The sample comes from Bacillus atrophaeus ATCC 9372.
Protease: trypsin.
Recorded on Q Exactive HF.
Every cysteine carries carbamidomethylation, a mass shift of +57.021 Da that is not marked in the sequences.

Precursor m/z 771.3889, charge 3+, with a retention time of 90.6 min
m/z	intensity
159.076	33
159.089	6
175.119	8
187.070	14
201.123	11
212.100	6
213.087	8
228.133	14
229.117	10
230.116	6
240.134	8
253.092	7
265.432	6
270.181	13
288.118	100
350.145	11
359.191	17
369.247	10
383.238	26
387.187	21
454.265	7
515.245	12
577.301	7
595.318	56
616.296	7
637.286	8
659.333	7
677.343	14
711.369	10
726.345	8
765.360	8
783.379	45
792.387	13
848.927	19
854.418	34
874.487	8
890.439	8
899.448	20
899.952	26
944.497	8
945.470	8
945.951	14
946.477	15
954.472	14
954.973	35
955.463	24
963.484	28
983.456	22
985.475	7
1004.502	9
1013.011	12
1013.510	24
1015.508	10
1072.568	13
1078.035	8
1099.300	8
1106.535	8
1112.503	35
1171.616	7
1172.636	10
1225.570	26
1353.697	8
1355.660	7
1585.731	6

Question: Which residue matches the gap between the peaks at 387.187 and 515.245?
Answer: gap=128.058; residue=glutamine (Q); residue mass=128.059

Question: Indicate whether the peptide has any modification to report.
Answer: No, nothing to report.

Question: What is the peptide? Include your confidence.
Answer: TGEVQTLTEKIEEAGMPDHVK (confidence 0.99)

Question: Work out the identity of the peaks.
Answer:
y3: 383.238
y5: 595.318
y7: 783.379
y8: 854.418
y9: 983.456
y10: 1112.503
y11: 1225.570
y12: 1353.697
y12^2: 677.343
y14^2: 792.387
y15^2: 848.927
y16^2: 899.448
y17^2: 963.484
y18^2: 1013.011
b2: 159.076
b3: 288.118
b4: 387.187
b5: 515.245
b6: 616.296
y5-H2O: 577.301
y7-H2O: 765.360
y16-H2O^2: 890.439
y17-H2O^2: 954.472
y17-NH3^2: 954.973
y18-NH3^2: 1004.502
b7-H2O: 711.369
a4: 359.191
internal-GE: 187.070
internal-EV-CO: 201.123
internal-PD: 213.087
internal-VQ: 228.133
internal-EV: 229.117
internal-DH: 253.092
internal-PDH: 350.145
y16^2 isotope: 899.952
y18^2 isotope: 1013.510